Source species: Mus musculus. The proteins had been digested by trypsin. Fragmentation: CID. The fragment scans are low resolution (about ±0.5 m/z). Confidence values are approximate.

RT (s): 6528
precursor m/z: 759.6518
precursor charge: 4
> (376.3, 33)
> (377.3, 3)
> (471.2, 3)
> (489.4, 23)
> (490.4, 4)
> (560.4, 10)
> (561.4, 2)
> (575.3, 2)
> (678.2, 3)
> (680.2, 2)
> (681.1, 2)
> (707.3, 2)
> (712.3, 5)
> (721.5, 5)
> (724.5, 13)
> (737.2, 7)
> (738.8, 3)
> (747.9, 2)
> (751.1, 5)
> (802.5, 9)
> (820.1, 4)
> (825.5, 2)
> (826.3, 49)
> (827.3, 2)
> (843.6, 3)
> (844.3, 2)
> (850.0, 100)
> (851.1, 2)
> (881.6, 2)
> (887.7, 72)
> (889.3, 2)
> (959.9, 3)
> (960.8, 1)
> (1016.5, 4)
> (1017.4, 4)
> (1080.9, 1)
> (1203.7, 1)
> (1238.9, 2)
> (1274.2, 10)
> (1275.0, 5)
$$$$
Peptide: (tmt)-IEDSQPHIPLIDDTDLEEDAALK(tmt) [0.99]
Mods: a TMT 6/10/11-plex tag on the N-terminus and a TMT 6/10/11-plex tag on K23
Matched intensity: 31%
Bonds covered: 8 of 22
Species: Mus musculus
Residues the ladder does not order: I1-Q5, P6-I11, D13-D15, E17-A20
Annotated peaks: {"376.3": "y1", "489.4": "y2", "724.5": "y11²⁺", "1274.2": "b21²⁺", "560.4": "y3", "802.5": "b5", "737.2": "b11²⁺", "1016.5": "b16²⁺", "490.4": "y2 isotope", "377.3": "y1 isotope", "959.9": "b15²⁺", "471.2": "y2-H2O", "561.4": "y3 isotope", "881.6": "b6-H2O"}